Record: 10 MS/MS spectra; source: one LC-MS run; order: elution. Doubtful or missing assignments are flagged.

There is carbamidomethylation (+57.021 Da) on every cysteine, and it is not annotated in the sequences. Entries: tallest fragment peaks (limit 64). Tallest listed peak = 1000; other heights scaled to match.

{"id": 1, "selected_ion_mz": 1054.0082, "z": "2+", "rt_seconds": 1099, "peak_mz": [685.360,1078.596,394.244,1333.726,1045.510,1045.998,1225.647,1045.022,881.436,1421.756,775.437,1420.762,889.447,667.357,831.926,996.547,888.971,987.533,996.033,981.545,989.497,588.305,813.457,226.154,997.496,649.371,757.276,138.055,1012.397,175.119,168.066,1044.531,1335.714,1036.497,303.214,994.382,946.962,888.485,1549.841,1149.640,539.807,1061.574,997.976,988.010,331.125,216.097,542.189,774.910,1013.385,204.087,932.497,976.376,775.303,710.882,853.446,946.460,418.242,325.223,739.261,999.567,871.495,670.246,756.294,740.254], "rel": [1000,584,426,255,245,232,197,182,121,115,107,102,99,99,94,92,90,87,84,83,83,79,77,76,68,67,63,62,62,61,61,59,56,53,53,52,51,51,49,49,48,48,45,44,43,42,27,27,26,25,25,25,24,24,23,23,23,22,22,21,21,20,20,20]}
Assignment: NTN[Deamidated]NNQSPSAPPAKPPSTQR
Match probability: 0.60
Alternative assignments: NTNN[Deamidated]NQSPSAPPAKPPSTQR (0.35)
Identified fragments under the best match: 175.119: y1, 216.097: b2, 226.154: int(KP), 331.125: b3, 394.244: int(PPAK), 539.807: y10++, 542.189: b5-NH3, 588.305: y5, 667.357: y13++, 670.246: b6-NH3, 685.360: y6, 710.882: y14++, 756.294: b7-H2O, 757.276: b7-NH3, 774.910: y15++, 813.457: y7, 831.926: y16++, 888.971: y17++, 946.460: y18++, 946.962: y18++ 13C, 981.545: y9, 1012.397: b10-NH3, 1045.022: prec-H2O++, 1045.510: prec-NH3++, 1061.574: y10-NH3, 1078.596: y10, 1149.640: y11, 1333.726: y13, 1420.762: y14, 1421.756: y14 13C

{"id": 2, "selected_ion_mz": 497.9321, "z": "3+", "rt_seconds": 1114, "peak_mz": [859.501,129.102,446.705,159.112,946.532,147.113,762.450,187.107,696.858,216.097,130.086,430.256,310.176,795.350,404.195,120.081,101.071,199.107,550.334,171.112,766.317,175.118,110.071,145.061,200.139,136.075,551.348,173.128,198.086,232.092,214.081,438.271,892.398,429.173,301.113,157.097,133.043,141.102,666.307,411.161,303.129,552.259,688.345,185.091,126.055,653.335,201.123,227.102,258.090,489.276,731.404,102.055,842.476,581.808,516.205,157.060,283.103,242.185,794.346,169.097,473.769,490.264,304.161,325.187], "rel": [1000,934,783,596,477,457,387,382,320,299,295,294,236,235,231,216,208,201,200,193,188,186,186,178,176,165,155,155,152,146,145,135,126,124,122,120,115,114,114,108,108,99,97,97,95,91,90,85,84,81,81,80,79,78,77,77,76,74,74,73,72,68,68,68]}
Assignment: VSGSSQSPPNLKYK
Match probability: 0.99
Alternative assignments: none
Share of listed intensity explained: 63%
Identified fragments: 101.071: imm Q, 129.102: y1-H2O, 130.086: y1-NH3, 136.075: imm Y, 145.061: int(SG), 147.113: y1, 157.097: int(SP-CO), 159.112: a2, 169.097: b2-H2O, 185.091: int(SP), 187.107: b2, 198.086: int(SQ-H2O), 214.081: int(SGS-H2O), 216.097: int(SQ), 232.092: int(SGS), 242.185: int(LK), 303.129: int(SSQ), 310.176: y2, 325.187: int(PNL), 430.256: y7++, 438.271: y3, 473.769: y8++, 550.334: int(PPNLK), 551.348: y4, 653.335: y12++, 688.345: y13-NH3++, 696.858: y13++, 762.450: y6, 842.476: y7-NH3, 859.501: y7, 946.532: y8

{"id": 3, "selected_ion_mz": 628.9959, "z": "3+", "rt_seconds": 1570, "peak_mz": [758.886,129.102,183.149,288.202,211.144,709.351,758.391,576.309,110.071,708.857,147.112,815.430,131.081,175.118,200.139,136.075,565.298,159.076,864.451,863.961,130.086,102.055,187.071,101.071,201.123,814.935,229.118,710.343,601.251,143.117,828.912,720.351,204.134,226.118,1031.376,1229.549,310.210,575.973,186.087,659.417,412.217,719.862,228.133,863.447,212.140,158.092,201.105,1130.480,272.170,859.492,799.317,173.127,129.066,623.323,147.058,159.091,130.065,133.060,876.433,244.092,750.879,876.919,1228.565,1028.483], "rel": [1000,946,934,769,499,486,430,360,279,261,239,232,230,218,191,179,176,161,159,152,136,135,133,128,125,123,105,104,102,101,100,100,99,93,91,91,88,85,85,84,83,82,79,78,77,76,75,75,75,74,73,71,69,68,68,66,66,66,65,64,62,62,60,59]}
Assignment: SAPIVGDQ[Deamidated]EQAEKKDLR
Match probability: 0.55
Alternative assignments: SAPIVGDQEQ[Deamidated]AEKKDLR (0.40)
Identified fragments under the best match: 101.071: imm Q, 102.055: imm E, 131.081: a2, 158.092: y1-NH3, 159.076: b2, 175.118: y1, 228.133: a3, 288.202: y2, 310.210: int(PIV), 623.323: y10++, 659.417: y5, 709.351: y12++, 758.886: y13++, 815.430: y14++, 859.492: y7, 863.961: y15++

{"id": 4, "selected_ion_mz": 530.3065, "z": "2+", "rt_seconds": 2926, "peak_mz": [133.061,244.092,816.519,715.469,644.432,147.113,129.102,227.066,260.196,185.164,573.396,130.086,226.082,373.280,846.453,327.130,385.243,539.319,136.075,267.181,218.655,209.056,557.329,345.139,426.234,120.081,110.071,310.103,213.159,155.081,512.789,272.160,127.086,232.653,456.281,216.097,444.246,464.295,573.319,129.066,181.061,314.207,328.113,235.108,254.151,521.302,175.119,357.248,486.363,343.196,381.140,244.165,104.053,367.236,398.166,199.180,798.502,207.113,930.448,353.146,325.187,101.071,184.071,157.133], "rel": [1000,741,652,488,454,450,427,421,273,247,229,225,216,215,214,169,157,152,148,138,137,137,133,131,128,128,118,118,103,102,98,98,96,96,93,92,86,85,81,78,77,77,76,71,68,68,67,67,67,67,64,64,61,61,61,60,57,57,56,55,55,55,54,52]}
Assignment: DQTAASLLIK
Match probability: 0.99
Alternative assignments: none
Share of listed intensity explained: 57%
Identified fragments: 101.071: imm Q, 129.102: y1-H2O, 130.086: y1-NH3, 147.113: y1, 216.097: a2, 226.082: b2-H2O, 227.066: b2-NH3, 244.092: b2, 254.151: int(ASL-H2O), 260.196: y2, 272.160: int(ASL), 314.207: y6-NH3++, 327.130: b3-H2O, 328.113: b3-NH3, 343.196: int(AASL), 345.139: b3, 373.280: y3, 385.243: int(ASLL), 398.166: b4-H2O, 486.363: y4, 521.302: prec-H2O++, 573.396: y5, 644.432: y6, 715.469: y7, 798.502: y8-H2O, 816.519: y8

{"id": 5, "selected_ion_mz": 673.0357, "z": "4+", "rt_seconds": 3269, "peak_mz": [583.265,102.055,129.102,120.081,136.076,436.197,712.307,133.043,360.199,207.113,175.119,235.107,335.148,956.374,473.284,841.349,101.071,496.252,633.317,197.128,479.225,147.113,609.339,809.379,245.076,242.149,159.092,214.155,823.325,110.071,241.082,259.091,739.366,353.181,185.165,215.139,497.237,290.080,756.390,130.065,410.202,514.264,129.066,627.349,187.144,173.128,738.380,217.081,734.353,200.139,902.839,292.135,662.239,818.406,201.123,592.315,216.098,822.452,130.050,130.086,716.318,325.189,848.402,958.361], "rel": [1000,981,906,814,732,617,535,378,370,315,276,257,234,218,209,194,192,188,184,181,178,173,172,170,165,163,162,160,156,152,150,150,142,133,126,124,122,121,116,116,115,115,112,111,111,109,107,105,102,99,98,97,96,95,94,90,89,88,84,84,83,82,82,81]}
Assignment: QLGAGSIEECAAKCEEDEEFTCR
Match probability: 0.99
Alternative assignments: none
Share of listed intensity explained: 61%
Identified fragments: 101.071: a1, 102.055: imm E, 120.081: imm F, 129.066: int(GA), 133.043: imm C(cam), 173.128: int(SI-CO), 175.119: y1, 200.139: int(AK), 201.123: int(SI), 214.155: a2, 216.098: int(AGS), 217.081: int(ED-CO), 241.082: int(EE-H2O), 242.149: b2, 245.076: int(ED), 259.091: int(EE), 290.080: int(EC), 292.135: y4++, 335.148: y2, 353.181: b4-NH3, 410.202: b5-NH3, 436.197: y3, 496.252: b6-H2O, 497.237: b6-NH3, 514.264: b6, 583.265: y4, 609.339: b7-H2O, 627.349: b7, 712.307: y5, 738.380: b8-H2O, 739.366: b8-NH3, 756.390: b8, 841.349: y6, 902.839: y14++, 956.374: y7, 958.361: y15-H2O++

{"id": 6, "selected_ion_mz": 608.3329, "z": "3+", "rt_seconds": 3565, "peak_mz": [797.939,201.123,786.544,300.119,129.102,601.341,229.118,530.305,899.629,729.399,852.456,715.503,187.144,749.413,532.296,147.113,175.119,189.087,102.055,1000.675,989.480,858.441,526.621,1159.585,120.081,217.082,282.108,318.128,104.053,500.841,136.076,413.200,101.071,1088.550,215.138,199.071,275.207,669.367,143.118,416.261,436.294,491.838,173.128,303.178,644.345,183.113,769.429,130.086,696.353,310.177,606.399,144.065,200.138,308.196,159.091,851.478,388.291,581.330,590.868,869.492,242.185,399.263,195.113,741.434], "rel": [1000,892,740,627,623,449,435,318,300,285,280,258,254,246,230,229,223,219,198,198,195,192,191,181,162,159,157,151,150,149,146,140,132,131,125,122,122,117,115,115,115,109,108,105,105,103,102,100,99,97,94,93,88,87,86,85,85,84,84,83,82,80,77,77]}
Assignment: VEPPLKAVMEQANLQR
Match probability: 0.99
Alternative assignments: none
Share of listed intensity explained: 45%
Identified fragments: 101.071: imm Q, 102.055: imm E, 104.053: imm M, 175.119: y1, 201.123: a2, 229.118: b2, 303.178: y2, 308.196: int(PPL), 416.261: y3, 436.294: int(PPLK), 530.305: y4, 532.296: y14+++, 601.341: y5, 606.399: int(PPLKAV), 644.345: y11++, 729.399: y6, 749.413: y13++, 797.939: y14++, 858.441: y7, 989.480: y8, 1088.550: y9, 1159.585: y10
Likely interfering peptide: DTTIATILLKK (2+, m/z 608.88): 147.113: y1, 217.082: b2, 275.207: y2, 318.128: b3, 388.291: y3, 715.503: y6, 786.544: y7, 899.629: y8, 1000.675: y9

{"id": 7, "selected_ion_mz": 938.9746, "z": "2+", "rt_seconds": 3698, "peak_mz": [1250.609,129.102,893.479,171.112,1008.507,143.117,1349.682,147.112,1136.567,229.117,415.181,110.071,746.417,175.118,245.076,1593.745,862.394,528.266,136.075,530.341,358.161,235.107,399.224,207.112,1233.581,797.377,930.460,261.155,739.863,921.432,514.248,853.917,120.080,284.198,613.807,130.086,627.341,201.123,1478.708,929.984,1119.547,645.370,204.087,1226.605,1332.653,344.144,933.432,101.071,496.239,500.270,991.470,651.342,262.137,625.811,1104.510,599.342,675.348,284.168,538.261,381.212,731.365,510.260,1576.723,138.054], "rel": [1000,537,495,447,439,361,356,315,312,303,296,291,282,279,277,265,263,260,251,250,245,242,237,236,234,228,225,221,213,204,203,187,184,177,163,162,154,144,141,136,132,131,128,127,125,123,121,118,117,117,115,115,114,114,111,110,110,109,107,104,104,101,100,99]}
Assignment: GLIDEVNQDFTN[Deamidated]RINK
Match probability: 0.95
Alternative assignments: none
Share of listed intensity explained: 74%
Identified fragments: 101.071: imm Q, 120.080: imm F, 129.102: y1-H2O, 130.086: y1-NH3, 143.117: a2, 147.112: y1, 171.112: b2, 201.123: int(ID-CO), 229.117: int(ID), 245.076: int(DE), 261.155: y2, 284.198: b3, 344.144: int(DEV), 358.161: int(IDE), 381.212: b4-H2O, 399.224: b4, 496.239: y8-NH3++, 500.270: a5, 510.260: b5-H2O, 528.266: b5, 530.341: y4, 599.342: a6, 625.811: y10++, 627.341: b6, 645.370: y5, 675.348: y11++, 739.863: y12++, 746.417: y6, 797.377: y13++, 853.917: y14++, 893.479: y7, 930.460: prec-NH3++, 991.470: y8-NH3, 1008.507: y8, 1119.547: y9-NH3, 1136.567: y9, 1233.581: y10-NH3, 1250.609: y10, 1332.653: y11-NH3, 1349.682: y11, 1478.708: y12, 1576.723: y13-NH3, 1593.745: y13

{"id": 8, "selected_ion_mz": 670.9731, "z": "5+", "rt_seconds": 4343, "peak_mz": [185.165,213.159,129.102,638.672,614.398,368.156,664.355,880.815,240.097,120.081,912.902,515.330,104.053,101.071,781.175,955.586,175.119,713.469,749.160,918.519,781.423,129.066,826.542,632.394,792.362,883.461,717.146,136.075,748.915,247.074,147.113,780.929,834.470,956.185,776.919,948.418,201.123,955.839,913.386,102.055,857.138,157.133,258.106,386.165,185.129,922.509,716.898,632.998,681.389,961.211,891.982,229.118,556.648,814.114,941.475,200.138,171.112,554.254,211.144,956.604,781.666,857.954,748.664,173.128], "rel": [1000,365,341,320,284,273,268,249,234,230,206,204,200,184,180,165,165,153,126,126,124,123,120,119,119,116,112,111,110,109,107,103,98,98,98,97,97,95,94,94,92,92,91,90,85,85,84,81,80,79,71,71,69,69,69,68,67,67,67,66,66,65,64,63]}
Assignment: LVEQQLAEENKLLKEQENMKELVVNLLR
Match probability: 0.90
Alternative assignments: none
Share of listed intensity explained: 43%
Identified fragments: 101.071: imm Q, 102.055: imm E, 104.053: imm M, 175.119: y1, 185.165: a2, 213.159: b2, 368.156: int(EQQ-H2O), 386.165: int(EQQ), 515.330: y4, 614.398: y5, 713.469: y6, 814.114: y20+++, 826.542: y7, 857.138: y21+++, 857.954: y14++, 880.815: y22+++, 918.519: y23+++, 955.586: y8, 961.211: y24+++

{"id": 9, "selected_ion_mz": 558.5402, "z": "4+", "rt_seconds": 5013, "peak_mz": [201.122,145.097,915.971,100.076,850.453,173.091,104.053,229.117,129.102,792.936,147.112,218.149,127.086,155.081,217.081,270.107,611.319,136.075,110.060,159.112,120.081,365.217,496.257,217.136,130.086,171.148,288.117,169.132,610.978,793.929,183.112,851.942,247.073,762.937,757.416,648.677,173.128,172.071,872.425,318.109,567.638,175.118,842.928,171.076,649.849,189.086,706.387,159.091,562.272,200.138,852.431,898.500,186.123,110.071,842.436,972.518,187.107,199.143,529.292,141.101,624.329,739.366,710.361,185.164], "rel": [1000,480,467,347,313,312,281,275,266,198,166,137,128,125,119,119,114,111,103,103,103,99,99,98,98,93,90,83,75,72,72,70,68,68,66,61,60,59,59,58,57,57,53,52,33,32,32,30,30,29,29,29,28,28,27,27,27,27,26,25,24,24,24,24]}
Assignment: ATDIMDAMLRKLYNVMFAK
Match probability: 0.99
Alternative assignments: none
Share of listed intensity explained: 72%
Identified fragments: 104.053: imm M, 120.081: imm F, 129.102: y1-H2O, 130.086: y1-NH3, 136.075: imm Y, 145.097: a2, 147.112: y1, 155.081: b2-H2O, 173.091: b2, 183.112: y3++, 189.086: int(TD-CO), 200.138: y2-H2O, 201.122: y2-NH3, 217.081: int(TD), 218.149: y2, 229.117: int(DI), 247.073: int(MD), 270.107: b3-H2O, 288.117: b3, 318.109: int(MDA), 365.217: y3, 496.257: y4, 610.978: y15+++, 648.677: y16+++, 757.416: y12++, 792.936: y13++, 850.453: y14++, 872.425: y7, 915.971: y15++, 972.518: y16++

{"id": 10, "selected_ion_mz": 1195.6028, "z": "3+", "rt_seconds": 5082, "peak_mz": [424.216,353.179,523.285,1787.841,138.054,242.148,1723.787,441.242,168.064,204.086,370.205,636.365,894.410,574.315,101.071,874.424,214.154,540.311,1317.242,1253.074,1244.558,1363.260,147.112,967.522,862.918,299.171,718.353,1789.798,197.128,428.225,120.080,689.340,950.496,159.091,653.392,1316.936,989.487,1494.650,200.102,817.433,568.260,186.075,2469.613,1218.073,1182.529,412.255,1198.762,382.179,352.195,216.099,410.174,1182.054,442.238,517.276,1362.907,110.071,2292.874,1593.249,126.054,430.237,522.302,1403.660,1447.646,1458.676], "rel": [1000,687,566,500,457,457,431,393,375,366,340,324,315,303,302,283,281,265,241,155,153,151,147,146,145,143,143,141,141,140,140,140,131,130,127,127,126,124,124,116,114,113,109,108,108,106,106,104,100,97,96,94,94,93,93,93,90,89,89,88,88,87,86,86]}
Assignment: QLQAVLQWIAASQFNVPMLYFM[Oxidation]GDKDGQLEK
Match probability: 0.65
Alternative assignments: QLQAVLQWIAASQFNVPM[Oxidation]LYFMGDKDGQLEK (0.25)
Identified fragments under the best match: 101.071: a1, 120.080: imm F, 147.112: y1, 159.091: imm W, 197.128: int(VP), 200.102: int(QA), 214.154: a2, 242.148: b2, 299.171: int(QAV), 352.195: b3-H2O, 353.179: b3-NH3, 370.205: b3, 412.255: int(LQAV), 424.216: b4-NH3, 428.225: int(LQW), 441.242: b4, 442.238: int(WIAA), 522.302: b5-H2O, 523.285: b5-NH3, 540.311: b5, 574.315: y5, 636.365: b6-NH3, 653.392: b6, 689.340: y6, 817.433: y7, 894.410: y15++, 950.496: b8-NH3, 967.522: b8, 989.487: y9, 1182.054: y20++, 1244.558: y22-NH3++, 1253.074: y22++, 1787.841: y15

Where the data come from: Taxonomy: Homo sapiens. Conditions of this sample: material: ejaculated spermatozoa. Digestion was done with trypsin. Fragmented using HCD.